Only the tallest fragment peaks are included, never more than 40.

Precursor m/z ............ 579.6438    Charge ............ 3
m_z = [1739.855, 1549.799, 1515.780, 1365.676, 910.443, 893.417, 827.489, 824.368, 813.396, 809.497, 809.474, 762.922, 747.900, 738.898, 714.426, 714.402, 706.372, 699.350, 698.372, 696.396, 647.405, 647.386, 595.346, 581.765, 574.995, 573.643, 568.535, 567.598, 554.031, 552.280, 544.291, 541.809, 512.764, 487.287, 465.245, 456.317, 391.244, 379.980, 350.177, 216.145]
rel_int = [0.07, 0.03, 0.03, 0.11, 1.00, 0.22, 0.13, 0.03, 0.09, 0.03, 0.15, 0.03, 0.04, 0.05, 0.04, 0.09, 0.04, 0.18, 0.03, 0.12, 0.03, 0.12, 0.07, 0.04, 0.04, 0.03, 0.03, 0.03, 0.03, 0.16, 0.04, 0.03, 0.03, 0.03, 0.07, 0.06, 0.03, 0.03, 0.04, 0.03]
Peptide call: ELEKITIPNFSGNFK
Certainty: 99%
Modified residues: none
Molecular formula: C80H125N19O24
Mass error: -2.8 ppm
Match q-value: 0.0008
Protein: Bactericidal permeability-increasing protein (BPI, P17453)
Species: Bos taurus
Observed mass: 1735.910 Da
Order taken from the database: E1-L2, E3-T6, G12-K15
Peak labels: 465.245 y4, 552.280 y5, 699.350 y6, 350.177 y6++, 813.396 y7, 910.443 y8, 747.900 y13++, 714.402 b6, 827.489 b7, 893.417 y8-NH3, 738.898 y13-H2O++, 595.346 b5-H2O, 696.396 b6-H2O, 809.474 b7-H2O, 573.643 parent-H2O+++, 456.317 internal KITI

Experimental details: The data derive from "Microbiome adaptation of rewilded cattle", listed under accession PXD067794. Material from Bos taurus was analysed. Experimental condition: material: feces; setting: rewilded free-ranging herd, forest and coastal foraging; extract: microbial cell protein, in-gel tryptic digest. The digesting enzyme was trypsin. MS used: timsTOF Pro.